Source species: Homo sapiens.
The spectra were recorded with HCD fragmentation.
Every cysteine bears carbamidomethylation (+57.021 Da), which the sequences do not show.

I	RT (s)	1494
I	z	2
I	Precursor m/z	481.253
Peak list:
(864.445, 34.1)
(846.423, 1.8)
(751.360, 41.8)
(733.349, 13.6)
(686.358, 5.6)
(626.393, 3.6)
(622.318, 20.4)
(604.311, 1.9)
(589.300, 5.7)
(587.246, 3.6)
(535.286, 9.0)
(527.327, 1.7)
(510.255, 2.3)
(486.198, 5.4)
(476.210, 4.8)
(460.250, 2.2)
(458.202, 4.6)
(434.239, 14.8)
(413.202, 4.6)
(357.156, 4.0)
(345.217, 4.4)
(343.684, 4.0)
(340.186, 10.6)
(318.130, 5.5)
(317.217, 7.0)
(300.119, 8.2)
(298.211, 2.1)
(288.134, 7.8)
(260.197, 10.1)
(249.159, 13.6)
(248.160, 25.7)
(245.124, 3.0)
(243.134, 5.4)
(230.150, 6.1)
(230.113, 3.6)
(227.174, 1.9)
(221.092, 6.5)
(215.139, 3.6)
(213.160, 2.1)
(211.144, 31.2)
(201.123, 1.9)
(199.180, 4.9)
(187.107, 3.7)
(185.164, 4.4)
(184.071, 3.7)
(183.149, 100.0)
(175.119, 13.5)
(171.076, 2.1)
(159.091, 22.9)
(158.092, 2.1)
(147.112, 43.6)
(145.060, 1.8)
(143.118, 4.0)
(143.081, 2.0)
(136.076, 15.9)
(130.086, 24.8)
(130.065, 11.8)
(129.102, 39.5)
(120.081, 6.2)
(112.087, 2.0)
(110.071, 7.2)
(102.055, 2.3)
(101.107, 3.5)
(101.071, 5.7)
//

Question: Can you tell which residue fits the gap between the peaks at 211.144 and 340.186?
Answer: The residue mass of glutamate (E) is 129.043, which matches the gap of 129.042.

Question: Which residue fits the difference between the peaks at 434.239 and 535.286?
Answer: Gap of 101.047 observed, consistent with residue mass 101.048 for threonine (T).

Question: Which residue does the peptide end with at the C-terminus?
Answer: It is lysine (K).

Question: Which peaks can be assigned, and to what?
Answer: y1 147.112; y2 248.160; y3 434.239; y4 535.286; y5 622.318; y6 751.360; y7 864.445; b2 211.144; b3 340.186; y1-H2O 129.102; y1-NH3 130.086; y2-H2O 230.150; y5-H2O 604.311; y6-H2O 733.349; b5-H2O 510.255; a2 183.149; int. LE-CO 215.139; int. LE 243.134; int. TW 288.134; int. EST-H2O 300.119; int. EST 318.130; int. STWT 476.210; immonium K 101.107; immonium E 102.055; immonium W 159.091

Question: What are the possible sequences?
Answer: PLESTWTK
Reliability: 99%

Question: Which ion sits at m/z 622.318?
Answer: m/z 622.318 corresponds to y5, i.e. the last 5 residues (STWTK), charge 1+.

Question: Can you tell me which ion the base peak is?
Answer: m/z 183.149 is assigned as a2, that is, the first 2 residues (PL), charge 1+, minus CO.